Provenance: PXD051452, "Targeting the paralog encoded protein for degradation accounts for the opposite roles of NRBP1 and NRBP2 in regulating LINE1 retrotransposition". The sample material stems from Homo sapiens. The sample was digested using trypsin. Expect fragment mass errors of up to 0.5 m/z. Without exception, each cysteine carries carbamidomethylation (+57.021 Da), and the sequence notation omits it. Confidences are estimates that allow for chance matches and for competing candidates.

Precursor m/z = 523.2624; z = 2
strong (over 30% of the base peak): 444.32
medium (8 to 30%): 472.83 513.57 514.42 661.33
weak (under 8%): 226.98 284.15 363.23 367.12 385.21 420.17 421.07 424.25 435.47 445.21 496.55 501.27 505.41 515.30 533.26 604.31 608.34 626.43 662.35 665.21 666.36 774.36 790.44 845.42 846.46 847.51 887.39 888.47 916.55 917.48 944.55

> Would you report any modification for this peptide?
No.

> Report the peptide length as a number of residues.
11 residues.

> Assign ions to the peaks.
y3 363.23, y4 420.17, y5 533.26, y6 604.31, y7 661.33, y8 790.44, y9 887.39, y9^2+ 444.32, y10^2+ 472.83, b4 385.21, b4-H2O 367.12, b7-H2O 608.34, prec-H2O^2+ 514.42, y4 13C 421.07, y7 13C 662.35, y9 13C 888.47

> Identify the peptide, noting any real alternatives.
TGPEGALGSEK - secure